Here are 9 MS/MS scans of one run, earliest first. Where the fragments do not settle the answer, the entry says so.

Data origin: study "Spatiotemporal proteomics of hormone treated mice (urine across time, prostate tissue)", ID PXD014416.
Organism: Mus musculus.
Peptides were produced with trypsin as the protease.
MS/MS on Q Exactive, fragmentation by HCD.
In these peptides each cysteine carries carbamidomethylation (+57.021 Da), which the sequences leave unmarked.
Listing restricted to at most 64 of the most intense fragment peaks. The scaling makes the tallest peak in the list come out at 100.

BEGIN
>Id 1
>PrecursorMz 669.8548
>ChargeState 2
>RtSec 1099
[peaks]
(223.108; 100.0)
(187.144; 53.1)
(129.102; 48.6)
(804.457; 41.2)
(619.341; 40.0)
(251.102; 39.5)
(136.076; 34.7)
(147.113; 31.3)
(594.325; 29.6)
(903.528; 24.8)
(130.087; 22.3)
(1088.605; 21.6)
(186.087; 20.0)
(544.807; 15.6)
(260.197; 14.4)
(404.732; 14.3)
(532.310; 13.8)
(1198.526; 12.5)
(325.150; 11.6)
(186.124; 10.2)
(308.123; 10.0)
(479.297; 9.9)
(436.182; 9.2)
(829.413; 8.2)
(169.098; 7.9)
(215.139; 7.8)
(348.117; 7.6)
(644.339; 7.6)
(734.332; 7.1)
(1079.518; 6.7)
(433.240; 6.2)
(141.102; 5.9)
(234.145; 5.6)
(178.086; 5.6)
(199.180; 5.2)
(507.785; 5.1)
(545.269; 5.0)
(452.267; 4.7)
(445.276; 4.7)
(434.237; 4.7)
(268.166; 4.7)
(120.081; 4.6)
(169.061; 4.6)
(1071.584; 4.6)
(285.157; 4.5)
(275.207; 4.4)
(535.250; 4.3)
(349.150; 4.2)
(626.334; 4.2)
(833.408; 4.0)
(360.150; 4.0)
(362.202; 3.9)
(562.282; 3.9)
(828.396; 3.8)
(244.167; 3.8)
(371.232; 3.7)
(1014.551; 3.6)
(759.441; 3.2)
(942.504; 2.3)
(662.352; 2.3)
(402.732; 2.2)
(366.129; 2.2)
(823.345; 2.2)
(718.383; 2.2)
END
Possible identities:
#1 SYGQLKSGGSQVK (confidence 0.85)
Interpreted peaks:
y1 147.113
y7 662.352
y9 903.528
y9++ 452.267
y11 1088.605
y11++ 544.807
y12++ 626.334
b2 251.102
b3 308.123
b4 436.182
y1-H2O 129.102
y1-NH3 130.087
y7-H2O 644.339
y10-NH3 1014.551
y10-NH3++ 507.785
y11-NH3 1071.584
a2 223.108
int(GQ) 186.087
int(YGQ) 349.150
Imm-Y 136.076

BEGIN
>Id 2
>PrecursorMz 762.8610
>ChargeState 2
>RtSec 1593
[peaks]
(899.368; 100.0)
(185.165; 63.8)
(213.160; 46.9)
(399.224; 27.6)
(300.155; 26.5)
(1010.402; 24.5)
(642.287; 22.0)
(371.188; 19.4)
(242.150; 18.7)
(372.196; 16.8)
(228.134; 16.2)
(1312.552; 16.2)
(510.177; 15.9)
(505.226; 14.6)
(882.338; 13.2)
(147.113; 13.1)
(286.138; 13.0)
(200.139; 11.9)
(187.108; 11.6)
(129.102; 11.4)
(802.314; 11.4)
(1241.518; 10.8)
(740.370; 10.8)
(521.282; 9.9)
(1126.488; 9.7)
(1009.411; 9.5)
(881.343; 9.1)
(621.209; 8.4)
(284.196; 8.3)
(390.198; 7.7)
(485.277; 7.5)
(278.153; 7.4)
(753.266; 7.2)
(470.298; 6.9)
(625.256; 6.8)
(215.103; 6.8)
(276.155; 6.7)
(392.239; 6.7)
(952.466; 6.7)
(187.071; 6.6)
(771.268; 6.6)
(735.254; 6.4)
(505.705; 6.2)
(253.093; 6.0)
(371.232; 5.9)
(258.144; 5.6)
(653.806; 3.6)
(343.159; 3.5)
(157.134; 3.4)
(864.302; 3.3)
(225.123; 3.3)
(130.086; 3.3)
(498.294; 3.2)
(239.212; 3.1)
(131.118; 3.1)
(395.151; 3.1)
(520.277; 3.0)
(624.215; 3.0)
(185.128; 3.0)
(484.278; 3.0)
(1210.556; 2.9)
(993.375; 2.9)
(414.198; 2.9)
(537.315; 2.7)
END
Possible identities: none found

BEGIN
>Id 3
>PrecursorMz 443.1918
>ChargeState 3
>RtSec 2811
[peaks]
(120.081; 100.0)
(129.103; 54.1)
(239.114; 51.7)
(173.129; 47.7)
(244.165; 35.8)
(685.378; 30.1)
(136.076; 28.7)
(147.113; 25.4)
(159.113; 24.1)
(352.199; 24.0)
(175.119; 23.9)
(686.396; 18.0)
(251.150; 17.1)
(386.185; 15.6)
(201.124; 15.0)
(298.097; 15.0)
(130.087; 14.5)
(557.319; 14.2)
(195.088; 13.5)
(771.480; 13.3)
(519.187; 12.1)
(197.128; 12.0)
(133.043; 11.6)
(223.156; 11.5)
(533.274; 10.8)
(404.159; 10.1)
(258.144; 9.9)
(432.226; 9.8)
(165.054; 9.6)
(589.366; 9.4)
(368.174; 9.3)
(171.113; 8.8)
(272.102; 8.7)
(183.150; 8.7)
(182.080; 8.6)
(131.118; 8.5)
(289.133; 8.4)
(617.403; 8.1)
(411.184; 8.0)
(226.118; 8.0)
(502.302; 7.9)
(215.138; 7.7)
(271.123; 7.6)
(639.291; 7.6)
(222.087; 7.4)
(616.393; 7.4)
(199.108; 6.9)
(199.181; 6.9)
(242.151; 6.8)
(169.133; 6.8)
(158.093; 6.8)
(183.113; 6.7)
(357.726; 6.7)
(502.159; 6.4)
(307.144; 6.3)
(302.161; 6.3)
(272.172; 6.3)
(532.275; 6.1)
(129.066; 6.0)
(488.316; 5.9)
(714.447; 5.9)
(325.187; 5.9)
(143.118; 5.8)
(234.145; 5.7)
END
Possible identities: none found

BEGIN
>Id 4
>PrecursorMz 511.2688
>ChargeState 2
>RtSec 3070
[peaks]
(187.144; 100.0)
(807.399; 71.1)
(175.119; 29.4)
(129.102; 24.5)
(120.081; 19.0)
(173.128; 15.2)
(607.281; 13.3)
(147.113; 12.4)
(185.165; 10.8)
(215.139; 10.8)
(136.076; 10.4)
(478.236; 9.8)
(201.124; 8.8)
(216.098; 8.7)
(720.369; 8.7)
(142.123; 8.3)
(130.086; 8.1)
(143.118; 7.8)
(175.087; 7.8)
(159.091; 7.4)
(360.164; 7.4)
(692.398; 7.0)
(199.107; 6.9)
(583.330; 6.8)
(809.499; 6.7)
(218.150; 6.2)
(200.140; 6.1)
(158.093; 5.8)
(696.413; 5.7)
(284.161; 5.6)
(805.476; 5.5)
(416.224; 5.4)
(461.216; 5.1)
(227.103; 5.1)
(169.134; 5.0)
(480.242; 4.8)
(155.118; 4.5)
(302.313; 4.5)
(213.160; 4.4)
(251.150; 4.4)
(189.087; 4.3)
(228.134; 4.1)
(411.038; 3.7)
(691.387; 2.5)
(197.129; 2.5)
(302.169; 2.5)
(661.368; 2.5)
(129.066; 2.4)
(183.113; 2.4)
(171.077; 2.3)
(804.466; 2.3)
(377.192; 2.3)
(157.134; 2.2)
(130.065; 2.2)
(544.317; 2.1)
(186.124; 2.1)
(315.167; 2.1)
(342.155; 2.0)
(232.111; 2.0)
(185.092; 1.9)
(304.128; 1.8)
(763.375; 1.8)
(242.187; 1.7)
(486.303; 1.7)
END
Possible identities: none found

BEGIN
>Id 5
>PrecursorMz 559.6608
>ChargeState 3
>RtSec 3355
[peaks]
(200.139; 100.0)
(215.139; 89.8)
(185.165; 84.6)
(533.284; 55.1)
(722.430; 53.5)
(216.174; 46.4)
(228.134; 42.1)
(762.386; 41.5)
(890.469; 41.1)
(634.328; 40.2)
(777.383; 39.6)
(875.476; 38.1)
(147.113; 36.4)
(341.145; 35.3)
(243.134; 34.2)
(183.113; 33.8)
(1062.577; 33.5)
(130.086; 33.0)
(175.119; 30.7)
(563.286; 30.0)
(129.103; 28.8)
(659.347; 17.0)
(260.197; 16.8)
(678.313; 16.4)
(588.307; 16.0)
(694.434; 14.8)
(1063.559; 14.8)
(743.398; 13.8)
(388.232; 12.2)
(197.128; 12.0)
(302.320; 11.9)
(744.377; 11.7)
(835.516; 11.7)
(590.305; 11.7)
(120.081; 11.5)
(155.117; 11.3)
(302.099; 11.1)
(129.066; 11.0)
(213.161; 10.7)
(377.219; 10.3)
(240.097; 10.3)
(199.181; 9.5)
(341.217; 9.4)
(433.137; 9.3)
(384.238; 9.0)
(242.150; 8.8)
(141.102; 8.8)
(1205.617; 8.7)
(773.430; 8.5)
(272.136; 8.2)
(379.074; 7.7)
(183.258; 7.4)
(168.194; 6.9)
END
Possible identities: unknown

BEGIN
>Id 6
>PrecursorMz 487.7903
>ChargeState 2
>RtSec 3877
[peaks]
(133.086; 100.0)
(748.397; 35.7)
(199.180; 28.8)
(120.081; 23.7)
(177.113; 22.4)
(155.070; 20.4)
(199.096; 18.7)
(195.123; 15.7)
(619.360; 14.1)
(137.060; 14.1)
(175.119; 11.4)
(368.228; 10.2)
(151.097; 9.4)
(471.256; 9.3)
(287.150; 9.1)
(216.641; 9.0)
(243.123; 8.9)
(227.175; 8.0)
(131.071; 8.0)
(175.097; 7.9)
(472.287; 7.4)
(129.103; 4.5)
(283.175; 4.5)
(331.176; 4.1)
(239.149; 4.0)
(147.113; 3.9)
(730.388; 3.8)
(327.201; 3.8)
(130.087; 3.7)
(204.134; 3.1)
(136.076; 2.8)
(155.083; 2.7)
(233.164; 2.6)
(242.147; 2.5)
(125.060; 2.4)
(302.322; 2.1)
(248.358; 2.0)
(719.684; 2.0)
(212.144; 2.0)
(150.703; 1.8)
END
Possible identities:
#1 LIEFSPLR (confidence 0.65)
Interpreted peaks:
y1 175.119
y4 472.287
y5 619.360
y6 748.397
b2 227.175
y3-NH3 368.228
y6-H2O 730.388
a2 199.180
Imm-F 120.081

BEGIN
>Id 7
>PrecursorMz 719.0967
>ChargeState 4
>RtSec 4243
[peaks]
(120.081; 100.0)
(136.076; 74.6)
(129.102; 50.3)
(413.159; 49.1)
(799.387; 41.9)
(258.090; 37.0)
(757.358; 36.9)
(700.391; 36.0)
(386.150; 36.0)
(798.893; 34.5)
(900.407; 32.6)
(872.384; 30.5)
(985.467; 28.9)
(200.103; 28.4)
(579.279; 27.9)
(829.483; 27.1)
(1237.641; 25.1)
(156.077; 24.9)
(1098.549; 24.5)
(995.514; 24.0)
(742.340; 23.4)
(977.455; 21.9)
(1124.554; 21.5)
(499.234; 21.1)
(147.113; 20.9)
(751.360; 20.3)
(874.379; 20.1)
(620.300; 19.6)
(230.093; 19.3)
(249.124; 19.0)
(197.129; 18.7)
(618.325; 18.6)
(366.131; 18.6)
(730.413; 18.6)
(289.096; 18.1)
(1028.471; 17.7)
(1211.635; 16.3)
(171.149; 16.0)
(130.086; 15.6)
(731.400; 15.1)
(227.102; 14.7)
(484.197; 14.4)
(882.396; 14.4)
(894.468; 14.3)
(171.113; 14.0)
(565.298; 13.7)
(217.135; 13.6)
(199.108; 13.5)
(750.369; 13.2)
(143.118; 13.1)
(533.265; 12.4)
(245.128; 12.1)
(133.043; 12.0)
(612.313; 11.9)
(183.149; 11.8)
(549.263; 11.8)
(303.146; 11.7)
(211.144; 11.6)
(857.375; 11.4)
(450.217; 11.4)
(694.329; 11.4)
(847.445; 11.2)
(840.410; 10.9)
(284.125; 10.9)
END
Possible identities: not identified

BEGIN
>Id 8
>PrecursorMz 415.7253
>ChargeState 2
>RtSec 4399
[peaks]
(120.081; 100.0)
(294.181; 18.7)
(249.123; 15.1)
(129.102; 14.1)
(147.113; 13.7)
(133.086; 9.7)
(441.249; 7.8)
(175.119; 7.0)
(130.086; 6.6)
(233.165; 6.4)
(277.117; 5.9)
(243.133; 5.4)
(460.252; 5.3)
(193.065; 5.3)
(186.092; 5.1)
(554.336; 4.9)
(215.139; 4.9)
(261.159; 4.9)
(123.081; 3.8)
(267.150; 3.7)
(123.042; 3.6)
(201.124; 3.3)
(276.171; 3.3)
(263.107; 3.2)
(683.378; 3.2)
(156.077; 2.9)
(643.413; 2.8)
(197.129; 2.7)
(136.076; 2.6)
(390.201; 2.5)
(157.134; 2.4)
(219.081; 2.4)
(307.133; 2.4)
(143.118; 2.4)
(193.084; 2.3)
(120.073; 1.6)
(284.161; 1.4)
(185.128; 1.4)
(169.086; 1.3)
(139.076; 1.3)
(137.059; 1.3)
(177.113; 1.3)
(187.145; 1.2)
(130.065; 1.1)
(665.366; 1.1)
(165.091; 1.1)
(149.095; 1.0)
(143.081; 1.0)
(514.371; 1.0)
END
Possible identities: not identified

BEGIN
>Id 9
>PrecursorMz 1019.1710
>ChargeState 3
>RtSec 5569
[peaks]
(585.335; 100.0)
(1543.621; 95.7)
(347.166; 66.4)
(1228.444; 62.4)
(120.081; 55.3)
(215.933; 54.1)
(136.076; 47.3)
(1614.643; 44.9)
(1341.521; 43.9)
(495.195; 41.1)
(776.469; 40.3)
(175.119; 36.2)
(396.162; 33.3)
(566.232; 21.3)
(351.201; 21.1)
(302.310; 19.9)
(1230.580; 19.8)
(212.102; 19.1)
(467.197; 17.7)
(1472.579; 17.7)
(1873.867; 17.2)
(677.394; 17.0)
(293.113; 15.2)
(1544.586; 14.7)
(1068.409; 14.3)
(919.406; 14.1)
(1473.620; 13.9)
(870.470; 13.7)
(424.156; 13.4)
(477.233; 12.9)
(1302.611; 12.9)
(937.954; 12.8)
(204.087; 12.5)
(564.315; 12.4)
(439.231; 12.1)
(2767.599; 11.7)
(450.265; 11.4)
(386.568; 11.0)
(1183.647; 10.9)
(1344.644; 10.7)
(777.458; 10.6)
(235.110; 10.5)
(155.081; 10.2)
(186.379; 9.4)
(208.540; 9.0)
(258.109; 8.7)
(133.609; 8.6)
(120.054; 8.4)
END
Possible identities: none found